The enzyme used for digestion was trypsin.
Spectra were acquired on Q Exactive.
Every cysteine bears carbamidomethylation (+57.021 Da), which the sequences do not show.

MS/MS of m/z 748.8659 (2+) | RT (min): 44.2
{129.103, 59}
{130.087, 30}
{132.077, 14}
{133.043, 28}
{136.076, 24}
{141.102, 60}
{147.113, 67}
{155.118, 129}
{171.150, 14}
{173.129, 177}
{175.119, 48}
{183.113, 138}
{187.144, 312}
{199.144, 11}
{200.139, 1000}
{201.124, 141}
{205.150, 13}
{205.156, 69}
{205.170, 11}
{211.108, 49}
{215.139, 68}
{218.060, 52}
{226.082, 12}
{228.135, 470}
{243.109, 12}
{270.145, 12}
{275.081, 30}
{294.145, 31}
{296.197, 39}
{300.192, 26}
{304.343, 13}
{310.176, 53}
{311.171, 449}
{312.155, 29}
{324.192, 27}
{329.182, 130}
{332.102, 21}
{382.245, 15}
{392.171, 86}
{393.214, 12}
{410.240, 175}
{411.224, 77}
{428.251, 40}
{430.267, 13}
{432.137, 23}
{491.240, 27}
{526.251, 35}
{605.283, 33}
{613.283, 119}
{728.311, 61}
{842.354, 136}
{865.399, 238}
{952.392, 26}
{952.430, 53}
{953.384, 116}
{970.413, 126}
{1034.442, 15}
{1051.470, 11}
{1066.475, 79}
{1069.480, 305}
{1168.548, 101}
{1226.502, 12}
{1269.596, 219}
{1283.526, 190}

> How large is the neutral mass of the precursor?
1495.717 Da, found by subtracting 1.00728 from the m/z and multiplying the difference by 2.

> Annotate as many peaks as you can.
* 147.113 = y1
* 310.176 = y2
* 411.224 = y3
* 526.251 = y4
* 613.283 = y5
* 728.311 = y6
* 842.354 = y7
* 970.413 = y8
* 1069.480 = y9
* 1168.548 = y10
* 1269.596 = y11
* 228.135 = b2
* 329.182 = b3
* 428.251 = b4
* 129.103 = y1-H2O
* 130.087 = y1-NH3
* 393.214 = y3-H2O
* 953.384 = y8-NH3
* 1051.470 = y9-H2O
* 211.108 = b2-NH3
* 311.171 = b3-H2O
* 312.155 = b3-NH3
* 410.240 = b4-H2O
* 200.139 = a2
* 171.150 = int. VV-CO
* 173.129 = int. TV-CO
* 183.113 = int. TV-H2O
* 187.144 = int. IT-CO
* 199.144 = int. VV
* 201.124 = int. TV
* 215.139 = int. IT
* 243.109 = int. QN
* 300.192 = int. TVV
* 432.137 = int. NDSD
* 136.076 = imm. Y

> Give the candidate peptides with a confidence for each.
NITVVQNDSDTYK
Conf.: 99%

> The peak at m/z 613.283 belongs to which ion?
m/z 613.283: y5, the last 5 residues (SDTYK), charge 1+.

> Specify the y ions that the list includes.
y1, y2, y3, y4, y5, y6, y7, y8, y9, y10 and y11.

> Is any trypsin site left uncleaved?
No site was missed.

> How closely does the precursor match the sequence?
With a calculated m/z of 748.8650, the error comes to +1.2 ppm.